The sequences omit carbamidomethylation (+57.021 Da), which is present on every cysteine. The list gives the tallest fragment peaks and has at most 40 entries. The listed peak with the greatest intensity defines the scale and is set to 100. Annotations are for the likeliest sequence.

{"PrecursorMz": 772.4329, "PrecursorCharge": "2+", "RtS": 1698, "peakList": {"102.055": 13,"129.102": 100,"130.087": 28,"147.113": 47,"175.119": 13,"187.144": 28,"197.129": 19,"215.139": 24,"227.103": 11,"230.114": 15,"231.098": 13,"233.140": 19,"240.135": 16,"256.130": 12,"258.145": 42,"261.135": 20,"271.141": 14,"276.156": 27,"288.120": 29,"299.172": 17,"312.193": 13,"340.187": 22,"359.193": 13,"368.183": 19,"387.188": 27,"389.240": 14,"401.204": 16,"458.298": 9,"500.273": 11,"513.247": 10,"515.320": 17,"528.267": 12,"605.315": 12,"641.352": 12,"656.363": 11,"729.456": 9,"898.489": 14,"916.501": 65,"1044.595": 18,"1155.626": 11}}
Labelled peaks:
| m/z | ion |
|---|---|
| 147.113 | y1 +K |
| 276.156 | y2 +E |
| 389.240 | y3 +L |
| 605.315 | y5 +SE |
| 916.501 | y8 +PTL |
| 1044.595 | y9 +K |
| 215.139 | b2 +IT |
| 401.204 | b4 +EG |
| 500.273 | b5 +V |
| 1155.626 | b11 |
| 129.102 | y1-H2O |
| 130.087 | y1-NH3 |
| 258.145 | y2-H2O |
| 898.489 | y8-H2O |
| 656.363 | y12-H2O 2+ |
| 197.129 | b2-H2O |
| 187.144 | a2 |
| 231.098 | internal TE |
| 288.120 | internal TEG |
| 312.193 | internal PTL |
| 387.188 | internal TEGV |
| 528.267 | internal PTLSE |
| 641.352 | internal PTLSEL |
| 102.055 | Imm-E |
Suggested sequence: ITEGVKPTLSELEK [0.99]
Modifications: none
Elemental formula: C68H118N16O24
Precursor mass error: +0.5 ppm
Share of listed intensity explained: 72%
Backbone bonds with an ion: 8 of 13
Protein match: Transcription elongation factor SPT5 (SUPT5H, O00267)
Protein positions: 382-395
Taxon: Homo sapiens
Neutral mass: 1542.851 Da

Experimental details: The biological source of the sample is Homo sapiens. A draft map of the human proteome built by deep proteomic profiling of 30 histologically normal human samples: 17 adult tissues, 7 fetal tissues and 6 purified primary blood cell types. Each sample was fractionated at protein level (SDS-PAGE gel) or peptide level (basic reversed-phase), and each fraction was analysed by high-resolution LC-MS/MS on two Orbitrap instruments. The method of fragmentation was HCD.